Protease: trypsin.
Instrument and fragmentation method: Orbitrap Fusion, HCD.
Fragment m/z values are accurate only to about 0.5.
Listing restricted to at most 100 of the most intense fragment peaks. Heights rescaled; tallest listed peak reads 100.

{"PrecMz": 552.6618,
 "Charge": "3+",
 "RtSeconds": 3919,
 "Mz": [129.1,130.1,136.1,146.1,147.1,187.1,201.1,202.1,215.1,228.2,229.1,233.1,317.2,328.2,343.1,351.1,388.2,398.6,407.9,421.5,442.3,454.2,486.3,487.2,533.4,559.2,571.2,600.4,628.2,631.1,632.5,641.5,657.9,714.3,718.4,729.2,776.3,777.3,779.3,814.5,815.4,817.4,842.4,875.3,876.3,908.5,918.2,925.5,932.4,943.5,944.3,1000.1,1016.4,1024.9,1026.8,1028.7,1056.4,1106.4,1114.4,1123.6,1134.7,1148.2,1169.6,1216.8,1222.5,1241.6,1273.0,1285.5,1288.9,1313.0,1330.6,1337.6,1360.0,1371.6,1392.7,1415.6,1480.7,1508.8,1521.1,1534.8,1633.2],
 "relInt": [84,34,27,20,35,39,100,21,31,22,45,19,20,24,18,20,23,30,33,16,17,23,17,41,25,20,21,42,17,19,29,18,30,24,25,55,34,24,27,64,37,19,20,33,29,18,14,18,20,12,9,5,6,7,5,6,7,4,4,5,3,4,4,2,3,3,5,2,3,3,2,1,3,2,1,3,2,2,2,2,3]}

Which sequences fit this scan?
VEERNTITLLVAGLK
Chance of being right: 99%

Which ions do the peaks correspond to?
147.1: y1
317.2: y3
388.2: y4
487.2: y5
600.4: y6
814.5: y8
407.9: y8++
1028.7: y10
714.3: y13++
779.3: y14++
229.1: b2
628.2: b5
729.2: b6
842.4: b7
421.5: b7++
943.5: b8
1056.4: b9
1169.6: b10
129.1: y1-H2O
925.5: b8-H2O
201.1: a2
815.4: y8 iso1
944.3: b8 iso1

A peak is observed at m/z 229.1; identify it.
m/z 229.1, ion b2, the first 2 residues (VE), charge 1+.